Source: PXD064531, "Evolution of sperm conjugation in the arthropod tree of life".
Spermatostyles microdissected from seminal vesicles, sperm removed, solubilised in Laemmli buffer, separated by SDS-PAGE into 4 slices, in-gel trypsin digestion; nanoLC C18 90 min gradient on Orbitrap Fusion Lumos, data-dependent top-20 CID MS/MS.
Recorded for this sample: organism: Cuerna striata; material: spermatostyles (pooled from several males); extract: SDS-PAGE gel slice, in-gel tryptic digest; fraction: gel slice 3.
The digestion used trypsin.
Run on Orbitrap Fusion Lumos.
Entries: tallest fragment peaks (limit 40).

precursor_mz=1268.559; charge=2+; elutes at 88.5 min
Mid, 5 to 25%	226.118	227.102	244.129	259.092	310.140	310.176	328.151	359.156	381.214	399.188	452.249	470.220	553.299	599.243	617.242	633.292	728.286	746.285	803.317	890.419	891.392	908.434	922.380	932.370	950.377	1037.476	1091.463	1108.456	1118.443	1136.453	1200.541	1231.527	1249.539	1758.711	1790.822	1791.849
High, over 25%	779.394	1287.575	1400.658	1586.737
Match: DKDEEEGFWLSYEEPETAAYK
Chance of being right: 99%
Runners-up: nothing close
Elemental formula: C114H158N24O42
Calculated monoisotopic mass: 2535.0965 Da
Bonds covered: 15 of 20
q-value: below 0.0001
Protein: GH18 domain-containing protein (g.25228, A0A1B6GPN3)
Measured neutral mass: 2535.103 Da
Order taken from the database: D1-K2, G7-F8, P15-E16, Y20-K21
What each peak is:
ion	m/z
b_2-H2O	226.118
b_2-NH3	227.102
b_2	244.129
EE internal	259.092
PET-H2O internal	310.140
y_2	310.176
PET internal	328.151
b_3	359.156
y_3	381.214
PETA internal	399.188
y_4	452.249
y_5	553.299
b_5	617.242
PETAAY internal	633.292
b_6	746.285
y_7	779.394
y_8-H2O	890.419
y_8	908.434
a_8	922.380
b_8-H2O	932.370
b_8	950.377
y_9	1037.476
a_9	1108.456
b_9-H2O	1118.443
b_9	1136.453
y_10	1200.541
b_10-H2O	1231.527
b_10	1249.539
y_11	1287.575
y_12	1400.658
y_13	1586.737
y_15	1790.822